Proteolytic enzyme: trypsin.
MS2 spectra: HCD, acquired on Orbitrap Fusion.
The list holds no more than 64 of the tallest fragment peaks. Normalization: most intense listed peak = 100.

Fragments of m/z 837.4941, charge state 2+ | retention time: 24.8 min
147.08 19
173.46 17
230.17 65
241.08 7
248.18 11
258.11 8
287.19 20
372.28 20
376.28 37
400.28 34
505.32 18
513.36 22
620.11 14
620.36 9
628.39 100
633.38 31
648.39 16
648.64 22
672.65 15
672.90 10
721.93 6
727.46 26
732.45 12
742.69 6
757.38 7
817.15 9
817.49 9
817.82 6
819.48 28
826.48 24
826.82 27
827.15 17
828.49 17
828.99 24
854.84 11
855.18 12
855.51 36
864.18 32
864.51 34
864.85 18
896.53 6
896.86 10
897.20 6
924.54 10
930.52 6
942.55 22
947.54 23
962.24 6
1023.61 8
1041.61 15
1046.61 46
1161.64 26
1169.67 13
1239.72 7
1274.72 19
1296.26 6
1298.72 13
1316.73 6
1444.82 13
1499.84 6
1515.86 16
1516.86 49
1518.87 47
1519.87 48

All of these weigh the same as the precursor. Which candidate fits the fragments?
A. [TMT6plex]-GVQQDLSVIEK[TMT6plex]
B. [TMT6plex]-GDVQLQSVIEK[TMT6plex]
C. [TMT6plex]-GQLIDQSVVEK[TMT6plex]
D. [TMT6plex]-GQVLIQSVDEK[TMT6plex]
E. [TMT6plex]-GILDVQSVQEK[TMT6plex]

The answer is [TMT6plex]-GILDVQSVQEK[TMT6plex], option E.

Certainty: almost certain, 99%
Assignments:
376.28 y1
505.32 y2
633.38 y3
732.45 y4
819.48 y5
947.54 y6
1046.61 y7
1161.64 y8
1274.72 y9
287.19 b1
400.28 b2
513.36 b3
628.39 b4
727.46 b5
855.51 b6
942.55 b7
1041.61 b8
1169.67 b9
1298.72 b10
924.54 b7-H2O
1023.61 b8-H2O
372.28 a2
828.49 precursor-H2O(2+)
828.99 precursor-NH3(2+)
258.11 QE internal
230.17 cleaved tag